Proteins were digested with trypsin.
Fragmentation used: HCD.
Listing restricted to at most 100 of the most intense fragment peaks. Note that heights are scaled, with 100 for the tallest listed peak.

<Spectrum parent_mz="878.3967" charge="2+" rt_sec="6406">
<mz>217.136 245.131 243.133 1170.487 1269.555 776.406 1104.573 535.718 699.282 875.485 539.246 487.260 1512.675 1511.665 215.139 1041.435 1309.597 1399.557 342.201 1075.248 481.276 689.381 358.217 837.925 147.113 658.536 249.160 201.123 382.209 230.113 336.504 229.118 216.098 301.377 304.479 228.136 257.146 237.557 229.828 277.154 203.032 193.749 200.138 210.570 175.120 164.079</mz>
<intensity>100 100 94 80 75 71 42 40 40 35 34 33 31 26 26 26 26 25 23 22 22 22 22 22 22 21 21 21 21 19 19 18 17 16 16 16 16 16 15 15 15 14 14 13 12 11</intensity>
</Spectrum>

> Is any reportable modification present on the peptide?
Yes. Modification list: carbamidomethylation on C10.

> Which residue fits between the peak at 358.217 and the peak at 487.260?
With a residue mass of 129.043, glutamate (E) matches the gap of 129.043.

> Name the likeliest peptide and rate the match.
  MILEVENVEC[+57.0215]GYGDK 0.99

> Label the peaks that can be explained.
y1	147.113
a2	217.136
b2	245.131
internal-LEV	342.201
b3	358.217
b4	487.260
y5	539.246
y6	699.282
y9	1041.435
y10	1170.487
y11	1269.555
y13	1511.665
y13 iso1	1512.675

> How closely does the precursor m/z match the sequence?
The calculated m/z equals 878.4000; accordingly, the error equals -3.8 ppm.

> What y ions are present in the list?
y1, y5, y6, y9, y10, y11 and y13.